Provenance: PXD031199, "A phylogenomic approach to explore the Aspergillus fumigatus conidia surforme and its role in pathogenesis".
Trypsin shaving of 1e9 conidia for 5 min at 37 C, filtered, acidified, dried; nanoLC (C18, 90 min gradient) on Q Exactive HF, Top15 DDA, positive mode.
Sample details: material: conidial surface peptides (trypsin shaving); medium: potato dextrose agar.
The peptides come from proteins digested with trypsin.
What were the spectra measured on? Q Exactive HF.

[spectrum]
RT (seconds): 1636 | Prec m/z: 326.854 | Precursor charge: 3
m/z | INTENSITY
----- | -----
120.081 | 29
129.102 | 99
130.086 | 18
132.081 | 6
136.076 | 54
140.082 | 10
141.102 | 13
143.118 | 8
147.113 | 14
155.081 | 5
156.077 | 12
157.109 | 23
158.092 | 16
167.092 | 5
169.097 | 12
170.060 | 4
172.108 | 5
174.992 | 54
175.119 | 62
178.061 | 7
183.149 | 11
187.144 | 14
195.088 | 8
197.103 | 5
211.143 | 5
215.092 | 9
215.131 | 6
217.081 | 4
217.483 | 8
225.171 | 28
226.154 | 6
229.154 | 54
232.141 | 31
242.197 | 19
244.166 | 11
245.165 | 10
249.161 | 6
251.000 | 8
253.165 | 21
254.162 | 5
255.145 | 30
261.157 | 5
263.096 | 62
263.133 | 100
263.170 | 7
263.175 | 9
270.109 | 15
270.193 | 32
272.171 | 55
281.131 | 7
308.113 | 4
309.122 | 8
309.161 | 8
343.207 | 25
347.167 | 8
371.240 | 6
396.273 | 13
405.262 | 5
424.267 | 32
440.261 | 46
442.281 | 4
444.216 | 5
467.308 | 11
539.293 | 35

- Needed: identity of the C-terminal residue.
  Arginine, i.e. R.

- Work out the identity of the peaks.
    175.119 y1 +R
  272.171 y2 +P
  343.207 y3 +A
  172.108 y3(2+)
  440.261 y4 +P
  270.193 b2 +RL
  424.267 b4 +PG
  539.293 b5 +D
  157.109 y1-H2O
  158.092 y1-NH3
  254.162 y2-H2O
  255.145 y2-NH3
  253.165 b2-NH3
  242.197 a2
  396.273 a4
  270.109 internal PGD

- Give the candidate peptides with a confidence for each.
  - RLPGDPAPR (confident, 99%)

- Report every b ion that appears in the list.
  b2, b4 and b5.

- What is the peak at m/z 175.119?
  At m/z 175.119 the ion is y1, which denotes the last residue (R), charge 1+.